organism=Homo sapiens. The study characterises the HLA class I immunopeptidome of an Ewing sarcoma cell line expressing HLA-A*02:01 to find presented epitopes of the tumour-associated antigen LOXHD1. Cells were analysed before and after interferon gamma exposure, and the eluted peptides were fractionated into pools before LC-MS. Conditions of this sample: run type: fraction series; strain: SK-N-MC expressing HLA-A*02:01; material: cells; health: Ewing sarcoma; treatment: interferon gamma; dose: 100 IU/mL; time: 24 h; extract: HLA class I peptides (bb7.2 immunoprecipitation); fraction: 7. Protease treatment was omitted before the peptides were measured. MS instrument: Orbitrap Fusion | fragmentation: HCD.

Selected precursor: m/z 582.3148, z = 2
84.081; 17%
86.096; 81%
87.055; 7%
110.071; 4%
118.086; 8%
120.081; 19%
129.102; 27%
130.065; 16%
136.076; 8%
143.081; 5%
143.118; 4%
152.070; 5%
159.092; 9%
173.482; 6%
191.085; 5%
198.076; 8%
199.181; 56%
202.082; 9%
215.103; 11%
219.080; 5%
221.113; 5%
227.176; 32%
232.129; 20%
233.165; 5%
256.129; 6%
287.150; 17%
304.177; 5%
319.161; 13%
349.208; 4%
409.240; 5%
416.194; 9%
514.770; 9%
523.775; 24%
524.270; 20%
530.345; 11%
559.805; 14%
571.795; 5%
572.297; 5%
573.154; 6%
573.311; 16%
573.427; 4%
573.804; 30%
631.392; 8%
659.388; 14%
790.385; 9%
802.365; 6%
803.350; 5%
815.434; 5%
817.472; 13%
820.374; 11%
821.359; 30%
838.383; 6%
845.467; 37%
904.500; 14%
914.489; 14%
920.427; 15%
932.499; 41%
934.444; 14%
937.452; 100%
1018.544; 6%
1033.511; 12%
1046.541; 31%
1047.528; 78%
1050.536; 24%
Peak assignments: {"y1 +V": 118.086, "y2 +N": 232.129, "y3 +S": 319.161, "y6 +REW": 790.385, "y7 +F": 937.452, "y8 +L": 1050.536, "b2 +IL": 227.176, "b4 +FR": 530.345, "b5 +E": 659.388, "b6 +W": 845.467, "b7 +S": 932.499, "b8 +N": 1046.541, "b8^2": 523.775, "y2-17": 215.103, "y7-17": 920.427, "y8-17": 1033.511, "b7-18": 914.489, "b8-18^2": 514.770, "a2": 199.181, "a5": 631.392, "a6": 817.472, "a7": 904.500, "a8": 1018.544, "p-18^2": 573.311, "p-17^2": 573.804, "int. SN": 202.082, "int. FR": 304.177, "Imm-L/I": 86.096, "Imm-N": 87.055, "Imm-F": 120.081, "Imm-W": 159.092}
Proposed peptides:
* ILFREWSNV (near certain, 99%)
Mods: none
Formula: C55H82N14O14
Monoisotopic mass: 1162.6135 Da
Precursor error: +1.3 ppm
Matched intensity: 65%
Backbone bonds with an ion: 8 of 8
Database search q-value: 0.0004
Source protein: Magnesium transporter NIPA1 (NIPA1, Q7RTP0)
Measured neutral mass: 1162.615 Da